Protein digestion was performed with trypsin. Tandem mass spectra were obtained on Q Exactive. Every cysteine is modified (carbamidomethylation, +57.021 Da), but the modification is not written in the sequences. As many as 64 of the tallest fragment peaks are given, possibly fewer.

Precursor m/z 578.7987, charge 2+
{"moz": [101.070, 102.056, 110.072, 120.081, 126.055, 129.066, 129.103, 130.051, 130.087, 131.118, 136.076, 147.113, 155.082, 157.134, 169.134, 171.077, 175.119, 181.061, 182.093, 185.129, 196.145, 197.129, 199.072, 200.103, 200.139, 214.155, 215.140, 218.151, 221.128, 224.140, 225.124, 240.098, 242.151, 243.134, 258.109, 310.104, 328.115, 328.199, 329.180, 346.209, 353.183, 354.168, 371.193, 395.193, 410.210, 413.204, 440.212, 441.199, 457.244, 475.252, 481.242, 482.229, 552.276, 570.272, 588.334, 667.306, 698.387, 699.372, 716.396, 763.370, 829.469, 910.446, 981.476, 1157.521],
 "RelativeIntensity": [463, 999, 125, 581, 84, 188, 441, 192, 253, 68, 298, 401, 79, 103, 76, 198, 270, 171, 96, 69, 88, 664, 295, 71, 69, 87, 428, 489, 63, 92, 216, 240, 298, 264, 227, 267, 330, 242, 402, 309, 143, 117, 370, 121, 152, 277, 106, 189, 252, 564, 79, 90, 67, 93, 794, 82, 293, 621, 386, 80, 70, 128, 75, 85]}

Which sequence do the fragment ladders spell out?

For the precursor at m/z 578.7987 in charge state 2+, the neutral mass is 1155.583 Da.

Starting from water plus a proton (19.018), the y series reads from the C-terminus:
y1 147.113: +128.095 = K
y2 218.151: +71.038 = A
y3 346.209: +128.058 = Q
y4 475.252: +129.043 = E
y5 588.334: +113.082 = L/I
y6 716.396: +128.062 = Q
Mass difference, last y ion to MH+: 440.19 = an unassigned stretch

Reading from the N-terminal end, the b series starts at a proton (1.007):
b? 199.072: +198.065 = an unassigned stretch
b? 328.115: +129.043 = E
b? 441.199: +113.084 = L/I

Putting the steps together: {198.065}ELQLEQAK. This is not a full sequence. L = Leu or Ile.

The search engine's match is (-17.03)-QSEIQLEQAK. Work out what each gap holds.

The gap of 198.065 is (-17.03)-QS, calculated 198.064.
Peptide mass: 1155.577 Da (calculated).

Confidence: 99%
Peak annotations: {"101.070": "Q immonium", "102.056": "E immonium", "129.103": "y1-H2O", "130.087": "y1-NH3", "147.113": "y1", "171.077": "a2", "181.061": "b2-H2O", "199.072": "b2", "200.103": "internal-QA", "200.139": "y2-H2O", "214.155": "internal-IQ-CO", "215.140": "internal-EI-CO", "218.151": "y2", "225.124": "internal-EI-H2O", "240.098": "internal-EQ-H2O", "242.151": "internal-IQ", "243.134": "internal-EI", "258.109": "internal-EQ", "310.104": "b3-H2O", "328.115": "b3", "328.199": "y3-H2O", "329.180": "y3-NH3", "346.209": "y3", "353.183": "internal-EIQ-H2O", "371.193": "internal-EIQ", "413.204": "a4", "441.199": "b4", "457.244": "y4-H2O", "475.252": "y4", "588.334": "y5", "698.387": "y6-H2O", "699.372": "y6-NH3", "716.396": "y6"}